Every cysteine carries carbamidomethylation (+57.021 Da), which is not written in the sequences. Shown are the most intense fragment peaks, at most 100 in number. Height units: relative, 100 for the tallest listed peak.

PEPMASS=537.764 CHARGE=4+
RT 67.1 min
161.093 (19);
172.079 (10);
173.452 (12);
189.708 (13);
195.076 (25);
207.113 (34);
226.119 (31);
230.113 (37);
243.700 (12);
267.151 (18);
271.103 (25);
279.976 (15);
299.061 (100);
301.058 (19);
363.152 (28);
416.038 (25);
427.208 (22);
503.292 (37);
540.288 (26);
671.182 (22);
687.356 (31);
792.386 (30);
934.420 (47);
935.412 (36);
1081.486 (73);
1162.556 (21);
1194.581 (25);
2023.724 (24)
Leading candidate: TQTSFFNKLFSCFIRHD
How sure: very high
Alternatives: n/a
Modified residues: only the fixed ones | Elemental formula: C98H142N26O27S | Calculated monoisotopic mass: 2147.0258 Da | Explained intensity: 39% | Cleavages seen: 9 of 16 | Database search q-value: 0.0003
Identified fragments:
y8 1081.486
y7 934.420
b2 230.113
y5 687.356
y12 2+ 792.386
y4 540.288
y2 271.103
y9 1194.581
y3 427.208

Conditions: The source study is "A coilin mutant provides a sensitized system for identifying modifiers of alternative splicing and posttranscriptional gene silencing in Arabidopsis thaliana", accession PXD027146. Source species: Arabidopsis thaliana. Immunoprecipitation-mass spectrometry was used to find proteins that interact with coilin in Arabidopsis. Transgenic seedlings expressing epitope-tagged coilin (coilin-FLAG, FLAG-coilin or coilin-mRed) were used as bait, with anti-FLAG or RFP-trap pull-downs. Recorded for this sample: strain: Col-0; material: seedlings; time: 2 weeks old. Protein cleavage by trypsin. Note that the data were acquired on Q Exactive with HCD fragmentation.